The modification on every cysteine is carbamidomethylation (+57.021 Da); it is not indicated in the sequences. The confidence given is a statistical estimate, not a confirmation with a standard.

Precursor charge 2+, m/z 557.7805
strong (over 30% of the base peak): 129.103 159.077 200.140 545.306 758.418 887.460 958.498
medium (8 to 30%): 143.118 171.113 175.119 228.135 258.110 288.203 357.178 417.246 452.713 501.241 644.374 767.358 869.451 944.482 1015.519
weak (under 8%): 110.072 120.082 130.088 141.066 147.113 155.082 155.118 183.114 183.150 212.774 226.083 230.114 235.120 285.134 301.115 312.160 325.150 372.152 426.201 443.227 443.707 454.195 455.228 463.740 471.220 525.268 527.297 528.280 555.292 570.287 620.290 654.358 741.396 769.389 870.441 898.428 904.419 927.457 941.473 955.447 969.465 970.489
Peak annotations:
imm H	110.072
imm F	120.082
y1-H2O	129.103
y1-NH3	130.088
y1	147.113
a2	183.150
y7-H2O²⁺	443.707
y7²⁺	452.713
y8²⁺	501.241
y5	620.290
y6	767.358
y7	904.419
Interpretation: LPHFTDQEK - probable
PTMs: none; Chemical formula: C50H75N13O16; Theoretical neutral mass: 1113.5455 Da; Bond coverage: 5 of 8; Protein: Lactase (LOC559107, F1Q8B5); Protein positions: 1150-1158; Organism: Danio rerio; Order taken from the database: T5-E8

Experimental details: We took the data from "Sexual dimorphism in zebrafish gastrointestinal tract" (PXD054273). The sample under study is from Danio rerio. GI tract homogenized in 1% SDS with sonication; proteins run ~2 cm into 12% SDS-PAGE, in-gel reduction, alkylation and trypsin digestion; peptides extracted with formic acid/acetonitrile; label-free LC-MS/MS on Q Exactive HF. The sample: material: gastrointestinal tract. Proteolysis was carried out with trypsin. Fragmentation: HCD; instrument: Q Exactive HF.